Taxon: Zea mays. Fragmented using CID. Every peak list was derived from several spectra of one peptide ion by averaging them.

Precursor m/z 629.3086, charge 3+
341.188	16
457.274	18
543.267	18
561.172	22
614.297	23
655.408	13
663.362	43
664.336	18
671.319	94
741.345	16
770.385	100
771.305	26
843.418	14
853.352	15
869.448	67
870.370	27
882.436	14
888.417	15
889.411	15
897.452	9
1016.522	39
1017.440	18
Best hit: SNDDEPLVFVVGAMAHGK [almost certain, 99%]
Modified residues: none
Calculated monoisotopic mass: 1884.9040 Da
Share of listed intensity explained: 84%
Bond coverage: 9 of 17
Residues whose order the peaks leave open: S1-E5, P6-L7, M14-A15, H16-K18
Peak annotations: 770.385 y8, 671.319 y7, 869.448 y9, 663.362 y13++, 1016.522 y10, 870.370 b8, 771.305 b7, 614.297 y6, 561.172 b5, 1017.440 b9, 457.274 PLVF internal, 543.267 y5, 341.188 y3, 853.352 b8-NH3, 655.408 PLVFVV internal